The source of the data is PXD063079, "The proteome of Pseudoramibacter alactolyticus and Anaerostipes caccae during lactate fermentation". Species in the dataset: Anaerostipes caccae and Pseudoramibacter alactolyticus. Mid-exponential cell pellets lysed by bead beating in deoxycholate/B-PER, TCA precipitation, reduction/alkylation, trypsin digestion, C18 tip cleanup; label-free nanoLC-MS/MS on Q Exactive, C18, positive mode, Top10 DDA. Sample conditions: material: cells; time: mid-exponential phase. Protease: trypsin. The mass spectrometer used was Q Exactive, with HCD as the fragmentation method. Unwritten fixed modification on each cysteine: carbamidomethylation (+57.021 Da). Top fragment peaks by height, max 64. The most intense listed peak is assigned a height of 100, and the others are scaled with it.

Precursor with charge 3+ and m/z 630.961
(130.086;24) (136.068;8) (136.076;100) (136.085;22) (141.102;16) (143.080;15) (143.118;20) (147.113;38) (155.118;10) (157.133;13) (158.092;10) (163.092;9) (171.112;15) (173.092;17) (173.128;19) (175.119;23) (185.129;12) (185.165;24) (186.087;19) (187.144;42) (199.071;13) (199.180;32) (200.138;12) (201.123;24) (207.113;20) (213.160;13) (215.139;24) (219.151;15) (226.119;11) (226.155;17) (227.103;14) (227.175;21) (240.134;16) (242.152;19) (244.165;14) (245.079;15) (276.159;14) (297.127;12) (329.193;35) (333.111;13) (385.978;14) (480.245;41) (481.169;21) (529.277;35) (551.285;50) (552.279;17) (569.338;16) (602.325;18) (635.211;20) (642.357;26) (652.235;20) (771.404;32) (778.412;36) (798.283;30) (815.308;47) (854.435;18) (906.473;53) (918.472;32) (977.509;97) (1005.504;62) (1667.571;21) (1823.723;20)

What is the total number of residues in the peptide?
Peptide length = 18 residues.

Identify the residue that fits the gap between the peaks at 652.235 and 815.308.
gap=163.073; residue=tyrosine (Y); residue mass=163.063

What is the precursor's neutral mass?
Neutral mass = 3 × (m/z − 1.00728) = 1889.861 Da.

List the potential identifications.
YGMEGNYVAGANIAGFEK, 99%

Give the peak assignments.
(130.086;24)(y1-NH3) (136.068;8)(n/a) (136.076;100)(Y immonium) (136.085;22)(n/a) (141.102;16)(n/a) (143.080;15)(n/a) (143.118;20)(n/a) (147.113;38)(y1) (155.118;10)(n/a) (157.133;13)(n/a) (158.092;10)(n/a) (163.092;9)(n/a) (171.112;15)(n/a) (173.092;17)(n/a) (173.128;19)(n/a) (175.119;23)(n/a) (185.129;12)(n/a) (185.165;24)(n/a) (186.087;19)(n/a) (187.144;42)(n/a) (199.071;13)(n/a) (199.180;32)(n/a) (200.138;12)(n/a) (201.123;24)(n/a) (207.113;20)(n/a) (213.160;13)(n/a) (215.139;24)(n/a) (219.151;15)(n/a) (226.119;11)(n/a) (226.155;17)(n/a) (227.103;14)(n/a) (227.175;21)(n/a) (240.134;16)(n/a) (242.152;19)(IAG internal) (244.165;14)(n/a) (245.079;15)(n/a) (276.159;14)(y2) (297.127;12)(n/a) (329.193;35)(n/a) (333.111;13)(n/a) (385.978;14)(n/a) (480.245;41)(y4) (481.169;21)(b4) (529.277;35)(n/a) (551.285;50)(y5) (552.279;17)(n/a) (569.338;16)(n/a) (602.325;18)(n/a) (635.211;20)(b6-NH3) (642.357;26)(n/a) (652.235;20)(b6) (771.404;32)(n/a) (778.412;36)(y7) (798.283;30)(b7-NH3) (815.308;47)(b7) (854.435;18)(n/a) (906.473;53)(y9) (918.472;32)(n/a) (977.509;97)(y10) (1005.504;62)(n/a) (1667.571;21)(n/a) (1823.723;20)(n/a)

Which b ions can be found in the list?
b4, b6 and b7.

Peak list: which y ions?
y1, y2, y4, y5, y7, y9 and y10.

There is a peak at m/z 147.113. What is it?
m/z 147.113: y1, the last residue (K), charge 1+.